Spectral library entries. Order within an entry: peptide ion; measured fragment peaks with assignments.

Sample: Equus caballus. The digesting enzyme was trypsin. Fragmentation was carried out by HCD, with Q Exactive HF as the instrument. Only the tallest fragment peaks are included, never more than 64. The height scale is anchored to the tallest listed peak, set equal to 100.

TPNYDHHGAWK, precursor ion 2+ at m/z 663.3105
(143.118 21)
(147.113 18) = y1
(159.092 22) = imm. W
(171.113 35) = a2
(175.119 17)
(199.108 10) = b2
(204.080 17)
(212.103 10)
(227.176 10)
(228.155 11)
(228.186 8)
(232.076 14)
(237.160 9)
(242.150 36)
(245.128 8)
(255.170 29)
(256.166 11)
(272.197 14)
(285.192 6)
(313.188 24)
(324.192 51)
(327.202 10)
(333.121 9)
(333.193 12) = y2
(338.182 15)
(344.198 7)
(347.194 6)
(381.249 6)
(395.230 18)
(415.201 13)
(426.272 11)
(427.184 7)
(439.229 11)
(461.252 14) = y4
(527.225 16)
(555.263 6)
(564.248 9)
(573.289 73)
(591.244 6) = b5
(598.311 14) = y5
(603.776 9) = y10-H2O(2+)
(612.782 38) = y10(2+)
(624.311 57)
(654.297 16) = p-H2O(2+)
(686.376 13)
(722.318 6)
(735.364 16) = y6
(739.337 63)
(787.418 34)
(822.368 9)
(840.385 100)
(850.397 13) = y7
(893.409 17)
(900.505 35)
(911.422 69)
(924.542 7)
(993.421 9) = b9
(1013.468 7) = y8
(1013.592 11)
(1053.443 14)
(1071.452 45)
(1084.625 8)
(1127.504 20) = y9
(1155.673 10)
Assignment confidence: 0.90

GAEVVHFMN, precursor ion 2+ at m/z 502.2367
(110.071 34) = imm. H
(120.081 65) = imm. F
(129.066 92) = b2
(129.103 27)
(130.086 15)
(133.061 100) = y1
(136.076 22)
(147.113 16)
(159.077 14)
(159.092 16)
(159.113 27)
(175.119 42)
(183.113 16)
(187.107 17)
(201.124 13)
(219.149 64)
(228.134 14)
(228.157 97)
(228.189 34)
(237.135 32)
(246.155 13)
(247.145 20)
(256.130 18)
(258.109 49) = b3
(285.135 30)
(299.062 22)
(317.193 17)
(325.153 27)
(336.204 27) = internal VVH
(357.178 17) = b4
(379.194 12)
(384.204 37) = internal VHF
(415.035 15)
(432.222 13)
(434.739 14)
(447.237 17)
(465.245 32) = internal EVVH
(472.188 14)
(483.272 20) = internal VVHF
(484.263 29)
(488.282 28)
(531.198 13) = y4-NH3
(548.230 45) = y4
(561.262 37)
(594.305 34)
(612.312 30)
(619.254 11)
(637.263 34)
(644.290 41)
(647.299 33) = y5
(660.332 42)
(674.385 55)
(712.384 13) = a7
(716.417 17)
(725.343 17)
(734.313 13)
(740.369 22) = b7
(743.357 19)
(746.370 28) = y6
(747.361 50)
(757.379 81)
(817.463 19)
(875.409 26) = y7
(904.498 21)
Assignment confidence: 0.99

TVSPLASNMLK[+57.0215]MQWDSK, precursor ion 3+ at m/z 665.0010
(157.097 11) = internal SP-CO
(159.092 2) = imm. W
(173.128 100) = a2
(183.149 11) = internal PL-CO
(185.092 11) = internal SP
(186.124 3)
(201.123 39) = b2
(211.144 6) = internal PL
(216.135 3) = y2-H2O
(228.180 4)
(234.145 22) = y2
(280.166 4) = internal SPL-H2O
(282.182 5) = internal PLA
(288.156 9) = b3
(298.176 9) = internal SPL
(349.172 7) = y3
(369.215 7) = internal SPLA
(517.243 2) = y4-H2O
(535.250 7) = y4
(569.282 3) = y14(3+)
(569.619 10)
(592.956 2)
(598.963 2)
(646.283 2) = y5-NH3
(663.310 5) = y5
(669.821 2)
(681.373 5)
(701.330 2)
(712.836 2) = y11(2+)
(713.337 7)
(737.356 2)
(739.852 2)
(747.337 2)
(748.356 6) = y12(2+)
(748.856 19)
(794.348 10) = y6
(797.384 2)
(804.897 4) = y13(2+)
(805.397 9)
(815.416 2)
(844.921 2)
(845.410 3)
(853.420 3) = y14(2+)
(853.926 16)
(888.932 5)
(896.945 2) = y15(2+)
(897.442 18)
(979.467 9) = y7
(1092.555 5) = y8
(1093.556 8)
(1094.539 4)
(1192.542 2)
(1223.602 2) = y9
(1224.589 5)
(1259.639 2)
(1337.631 2) = y10
(1338.636 3)
(1339.635 3)
(1424.676 3) = y11
(1425.675 9)
(1495.699 2) = y12
(1496.713 6)
(1560.742 2)
(1609.790 2)
Assignment confidence: 0.90

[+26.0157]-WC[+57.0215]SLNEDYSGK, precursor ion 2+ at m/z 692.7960
(147.113 7) = y1
(156.081 6)
(158.096 100)
(168.080 5)
(170.060 12)
(173.129 4)
(175.120 6)
(183.149 4)
(184.076 4)
(185.107 30) = a1
(188.048 4)
(196.076 21)
(201.124 3)
(204.134 15) = y2
(211.144 3)
(212.066 5)
(228.169 20)
(230.130 5)
(235.118 3)
(244.094 4)
(256.038 3)
(280.128 3)
(286.048 8)
(288.048 3)
(291.167 25) = y3
(302.112 3)
(303.073 5)
(305.161 5)
(341.218 5)
(345.137 3) = a2
(359.119 4) = internal NED
(371.138 14)
(373.134 11) = b2
(454.230 18) = y4
(515.176 3)
(569.255 12) = y5
(579.326 32)
(643.229 3)
(663.296 3)
(677.326 4)
(681.289 4)
(698.295 7) = y6
(699.299 10)
(795.326 4) = y7-NH3
(796.323 5)
(799.442 3)
(812.342 14) = y7
(813.344 16)
(824.322 4)
(918.444 3)
(925.433 7) = y8
(926.433 7) = y8+i
(927.432 8) = y8+2i
(1012.453 9) = y9
(1013.462 18)
(1014.468 22)
(1157.465 5)
(1173.490 9)
(1174.487 24)
(1194.449 4)
(1211.469 3)
(1212.472 14)
(1224.551 3)
(1265.646 3)
Assignment confidence: 0.90